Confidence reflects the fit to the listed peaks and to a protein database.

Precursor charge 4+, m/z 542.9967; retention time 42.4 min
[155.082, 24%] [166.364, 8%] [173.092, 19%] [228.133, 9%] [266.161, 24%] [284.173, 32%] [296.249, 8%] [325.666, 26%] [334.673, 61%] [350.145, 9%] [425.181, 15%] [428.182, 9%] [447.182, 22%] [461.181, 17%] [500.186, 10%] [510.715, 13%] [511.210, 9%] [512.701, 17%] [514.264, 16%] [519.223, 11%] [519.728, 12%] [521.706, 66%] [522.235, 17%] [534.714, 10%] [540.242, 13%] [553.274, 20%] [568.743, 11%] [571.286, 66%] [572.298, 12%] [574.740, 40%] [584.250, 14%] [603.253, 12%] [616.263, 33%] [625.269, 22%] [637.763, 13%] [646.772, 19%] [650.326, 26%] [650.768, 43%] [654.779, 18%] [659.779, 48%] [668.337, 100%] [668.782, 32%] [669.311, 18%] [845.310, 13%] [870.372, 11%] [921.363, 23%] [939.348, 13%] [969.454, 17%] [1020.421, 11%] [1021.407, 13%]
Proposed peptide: EAGEDHYHVQTSFPGTEHK (high)
Mods: none; Theoretical neutral mass: 2167.9559 Da; Mass error: +0.8 ppm; Bonds covered: 4 of 18; Organism: Ramazzottius varieornatus; Residues the ladder does not order: E1-F13, T16-E17, H18-K19
What each peak is:
* 284.17 = y2
* 514.26 = y4
* 571.29 = y5
* 668.34 = y6
* 334.67 = y6^2
* 266.16 = y2-H2O
* 553.27 = y5-H2O
* 650.33 = y6-H2O
* 325.67 = y6-H2O^2
* 461.18 = b8-H2O^2
* 1020.42 = b9-H2O
* 510.72 = b9-H2O^2
* 574.74 = b10-H2O^2
* 625.27 = b11-H2O^2
* 668.78 = b12-H2O^2
* 870.37 = b16-NH3^2
* 173.09 = a2
* 155.08 = internal PG
* 228.13 = internal VQ
* 425.18 = internal GTEH
* 522.24 = internal PGTEH

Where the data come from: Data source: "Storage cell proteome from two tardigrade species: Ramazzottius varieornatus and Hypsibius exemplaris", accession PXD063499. The study's record names Ramazzottius varieornatus and Hypsibius exemplaris. Conditions of this sample: material: storage cells; treatment: starved 48 h. The proteins had been digested by trypsin. Acquisition details: instrument Orbitrap Exploris 480, fragmentation HCD.